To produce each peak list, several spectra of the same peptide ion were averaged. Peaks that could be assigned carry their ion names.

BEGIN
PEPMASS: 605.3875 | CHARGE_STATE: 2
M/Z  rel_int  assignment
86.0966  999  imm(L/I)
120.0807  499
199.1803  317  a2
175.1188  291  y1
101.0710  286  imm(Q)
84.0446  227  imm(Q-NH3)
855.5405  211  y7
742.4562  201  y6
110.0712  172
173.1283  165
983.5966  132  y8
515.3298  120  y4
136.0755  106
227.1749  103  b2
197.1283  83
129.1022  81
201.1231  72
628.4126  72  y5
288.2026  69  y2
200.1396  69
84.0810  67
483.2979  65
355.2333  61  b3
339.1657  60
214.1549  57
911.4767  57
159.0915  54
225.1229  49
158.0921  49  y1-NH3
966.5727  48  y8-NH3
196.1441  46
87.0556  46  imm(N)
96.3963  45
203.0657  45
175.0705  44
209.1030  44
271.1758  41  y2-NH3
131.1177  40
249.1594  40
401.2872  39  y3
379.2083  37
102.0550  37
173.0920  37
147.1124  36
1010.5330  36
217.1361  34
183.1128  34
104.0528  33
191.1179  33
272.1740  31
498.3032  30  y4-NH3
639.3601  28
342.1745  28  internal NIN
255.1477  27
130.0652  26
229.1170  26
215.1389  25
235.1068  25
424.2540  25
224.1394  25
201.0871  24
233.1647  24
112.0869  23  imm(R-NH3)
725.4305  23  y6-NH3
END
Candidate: LLQLNINLLR (near certain)
Backbone bonds with an ion: 8 of 9; Order not shown by the fragments: none

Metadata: The origin of the sample is Escherichia coli. Fragmentation mode: HCD.